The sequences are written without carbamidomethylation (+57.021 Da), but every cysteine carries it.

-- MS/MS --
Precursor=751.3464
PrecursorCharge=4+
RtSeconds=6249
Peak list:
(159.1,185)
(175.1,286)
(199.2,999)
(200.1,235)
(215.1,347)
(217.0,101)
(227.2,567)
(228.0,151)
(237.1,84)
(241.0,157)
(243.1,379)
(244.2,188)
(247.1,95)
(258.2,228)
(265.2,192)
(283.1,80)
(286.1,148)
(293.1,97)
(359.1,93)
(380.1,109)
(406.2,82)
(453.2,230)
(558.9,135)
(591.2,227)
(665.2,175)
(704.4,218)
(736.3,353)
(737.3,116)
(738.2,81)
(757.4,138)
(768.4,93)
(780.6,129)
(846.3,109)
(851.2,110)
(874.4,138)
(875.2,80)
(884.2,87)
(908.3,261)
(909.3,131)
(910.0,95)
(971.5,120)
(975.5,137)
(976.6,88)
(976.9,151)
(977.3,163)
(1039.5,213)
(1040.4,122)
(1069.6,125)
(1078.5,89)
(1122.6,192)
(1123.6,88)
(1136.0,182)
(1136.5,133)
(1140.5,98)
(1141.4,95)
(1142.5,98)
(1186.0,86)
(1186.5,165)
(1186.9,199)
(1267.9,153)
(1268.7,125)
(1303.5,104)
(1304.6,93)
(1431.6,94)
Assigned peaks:
175.1,y1
453.2,y3
665.2,y5
736.3,y6
851.2,y7
908.3,y8
1039.5,y9
1140.5,y10
1303.5,y11
1431.6,y12
780.6,y13++
1136.0,y19++
1186.5,y20++
1267.9,y21++
227.2,b2
199.2,a2
737.3,y6 iso1
909.3,y8 iso1
1040.4,y9 iso1
1304.6,y11 iso1
Candidate peptides:
* LLLEYTDTSYEDKKYTMGDAPDYDR [confident, 99%]
Modifications: none
Elemental formula: C132H196N30O48S
Calculated mass: 3001.3539 Da
Explained intensity: 42%
Bond coverage: 15 of 24
Stretches of unproven order: L3-E4, D7-D12, P21-D22, Y23-D24

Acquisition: Taxon: Mus musculus. Proteolysis was carried out with trypsin. MS2 resolution: low (0.5 m/z tolerance).